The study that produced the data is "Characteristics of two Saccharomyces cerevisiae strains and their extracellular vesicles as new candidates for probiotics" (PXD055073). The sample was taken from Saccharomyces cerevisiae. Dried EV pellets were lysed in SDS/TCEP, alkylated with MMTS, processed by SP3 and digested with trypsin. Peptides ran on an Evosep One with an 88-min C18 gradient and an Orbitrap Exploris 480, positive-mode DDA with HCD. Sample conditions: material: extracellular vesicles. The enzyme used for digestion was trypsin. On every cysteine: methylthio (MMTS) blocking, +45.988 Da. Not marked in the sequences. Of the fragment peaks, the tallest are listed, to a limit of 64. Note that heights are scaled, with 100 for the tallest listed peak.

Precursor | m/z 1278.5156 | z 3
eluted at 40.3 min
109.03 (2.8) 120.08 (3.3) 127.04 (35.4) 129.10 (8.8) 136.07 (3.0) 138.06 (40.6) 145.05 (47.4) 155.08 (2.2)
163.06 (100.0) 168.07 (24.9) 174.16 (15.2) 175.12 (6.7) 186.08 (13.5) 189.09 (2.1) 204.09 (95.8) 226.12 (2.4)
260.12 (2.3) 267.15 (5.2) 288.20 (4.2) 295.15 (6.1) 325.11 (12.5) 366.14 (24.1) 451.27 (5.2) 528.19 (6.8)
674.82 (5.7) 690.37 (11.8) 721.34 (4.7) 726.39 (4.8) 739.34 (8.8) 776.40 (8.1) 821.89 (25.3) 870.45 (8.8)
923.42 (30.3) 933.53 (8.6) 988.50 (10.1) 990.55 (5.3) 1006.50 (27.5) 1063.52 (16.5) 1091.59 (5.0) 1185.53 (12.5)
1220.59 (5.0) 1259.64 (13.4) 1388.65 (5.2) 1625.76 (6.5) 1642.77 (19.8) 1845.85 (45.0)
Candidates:
1. FFYSNNGSQFYIR with an N-glycan of about 2191 Da, composition not settled, probable, 90%
Neutral mass: 3832.525 Da
Interpreted peaks: 120.08 -> imm F; 136.07 -> imm Y; 138.06 -> oxonium HexNAc fragment; 168.07 -> oxonium HexNAc-2H2O; 175.12 -> y1; 186.08 -> oxonium HexNAc-H2O; 204.09 -> oxonium HexNAc; 267.15 -> a2; 288.20 -> y2; 295.15 -> b2; 366.14 -> oxonium HexHexNAc; 451.27 -> y3; 528.19 -> oxonium Hex2HexNAc; 674.82 -> y11^2+; 726.39 -> y5; 739.34 -> y12-H2O^2+; 821.89 -> Y0^2+; 870.45 -> y7; 923.42 -> Y1^2+; 1642.77 -> Y0; 1845.85 -> Y1